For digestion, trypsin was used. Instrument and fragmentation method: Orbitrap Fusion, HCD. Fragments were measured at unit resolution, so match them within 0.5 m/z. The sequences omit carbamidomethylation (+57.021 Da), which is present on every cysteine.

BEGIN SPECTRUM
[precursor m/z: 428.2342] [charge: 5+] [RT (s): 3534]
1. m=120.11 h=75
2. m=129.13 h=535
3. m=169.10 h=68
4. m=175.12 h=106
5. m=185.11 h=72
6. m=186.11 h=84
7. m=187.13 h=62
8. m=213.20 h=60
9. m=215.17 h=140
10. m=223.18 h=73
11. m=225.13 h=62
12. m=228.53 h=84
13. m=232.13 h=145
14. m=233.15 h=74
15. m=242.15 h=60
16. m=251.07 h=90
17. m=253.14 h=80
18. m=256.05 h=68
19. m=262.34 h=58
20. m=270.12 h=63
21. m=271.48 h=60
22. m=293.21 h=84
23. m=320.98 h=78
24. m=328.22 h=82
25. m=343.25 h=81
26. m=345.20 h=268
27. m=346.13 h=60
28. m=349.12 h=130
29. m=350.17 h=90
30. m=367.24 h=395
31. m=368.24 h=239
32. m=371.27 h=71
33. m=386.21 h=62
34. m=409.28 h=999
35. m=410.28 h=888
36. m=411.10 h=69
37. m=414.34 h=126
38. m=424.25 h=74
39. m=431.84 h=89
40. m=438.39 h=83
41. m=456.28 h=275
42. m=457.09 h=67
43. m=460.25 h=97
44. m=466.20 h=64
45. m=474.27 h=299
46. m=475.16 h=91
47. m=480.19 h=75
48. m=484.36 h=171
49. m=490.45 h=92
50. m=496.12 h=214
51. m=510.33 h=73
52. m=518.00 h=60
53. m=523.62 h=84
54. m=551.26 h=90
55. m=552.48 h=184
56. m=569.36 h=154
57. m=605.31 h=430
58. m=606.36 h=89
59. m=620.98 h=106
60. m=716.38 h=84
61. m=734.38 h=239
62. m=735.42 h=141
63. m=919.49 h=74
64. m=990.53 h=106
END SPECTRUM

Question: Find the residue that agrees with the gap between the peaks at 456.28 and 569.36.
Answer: A gap of 113.08 fits leucine or isoleucine (L/I), residue mass 113.08.

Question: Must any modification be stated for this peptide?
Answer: None to report.

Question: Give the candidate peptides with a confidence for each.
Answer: LKVDLVNDHLAGKEMEIGR, 99%

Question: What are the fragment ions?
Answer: 175.12 is y1 | 232.13 is y2 | 345.20 is y3 | 474.27 is y4 | 605.31 is y5 | 734.38 is y6 | 431.84 is y7^2+ | 919.49 is y8 | 460.25 is y8^2+ | 990.53 is y9 | 496.12 is y9^2+ | 552.48 is y10^2+ | 620.98 is y11^2+ | 414.34 is y11^3+ | 523.62 is y14^3+ | 242.15 is b2 | 456.28 is b4 | 569.36 is b5 | 215.17 is y2-17 | 328.22 is y3-17 | 716.38 is y6-18 | 225.13 is b2-17 | 551.26 is b5-18 | 457.09 is b4 iso1 | 475.16 is y4 iso1 | 606.36 is y5 iso1

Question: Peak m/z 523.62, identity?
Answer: For m/z 523.62, the assignment is y14^3+: the last 14 residues (VNDHLAGKEMEIGR), charge 3+.

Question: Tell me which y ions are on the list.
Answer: y1, y2, y3, y4, y5, y6, y7, y8, y9, y10, y11 and y14.